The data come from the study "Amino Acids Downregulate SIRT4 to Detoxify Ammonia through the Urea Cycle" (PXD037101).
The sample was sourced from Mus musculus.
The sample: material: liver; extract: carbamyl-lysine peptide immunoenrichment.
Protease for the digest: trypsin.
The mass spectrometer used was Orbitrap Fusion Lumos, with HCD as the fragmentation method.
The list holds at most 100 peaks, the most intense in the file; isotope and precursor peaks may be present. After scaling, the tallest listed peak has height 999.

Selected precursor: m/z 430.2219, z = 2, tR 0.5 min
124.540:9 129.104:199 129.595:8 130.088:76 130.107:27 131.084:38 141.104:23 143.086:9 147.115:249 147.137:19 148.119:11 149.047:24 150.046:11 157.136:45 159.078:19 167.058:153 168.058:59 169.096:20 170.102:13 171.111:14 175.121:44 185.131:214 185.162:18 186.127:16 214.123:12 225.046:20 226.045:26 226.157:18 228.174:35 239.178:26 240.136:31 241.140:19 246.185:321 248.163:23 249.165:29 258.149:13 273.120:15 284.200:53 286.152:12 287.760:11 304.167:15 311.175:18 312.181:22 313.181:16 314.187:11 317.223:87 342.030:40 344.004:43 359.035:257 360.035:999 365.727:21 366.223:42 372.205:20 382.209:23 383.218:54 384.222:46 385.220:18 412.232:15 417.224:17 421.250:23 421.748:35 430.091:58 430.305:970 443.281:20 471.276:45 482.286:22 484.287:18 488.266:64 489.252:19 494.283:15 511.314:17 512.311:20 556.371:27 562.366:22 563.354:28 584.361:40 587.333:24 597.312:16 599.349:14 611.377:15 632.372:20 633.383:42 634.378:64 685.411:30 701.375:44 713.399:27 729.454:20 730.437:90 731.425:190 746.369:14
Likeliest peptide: SANVANQR (prob. 90%)
Modified residues: none | Calculated monoisotopic mass: 858.4308 Da | Source protein: Proline-serine-threonine phosphatase-interacting protein 2 (Pstpip2, Q99M15) | Position in protein: 161-168 | Taxon: Mus musculus | Residues the ladder does not order: S1-A2, N6-Q7
Peak identities: 131.084 is a2 | 159.078 is b2 | 175.121 is y1 | 273.120 is b3 | 286.152 is y2-NH3 | 417.224 is y3 | 488.266 is y4 | 587.333 is y5 | 701.375 is y6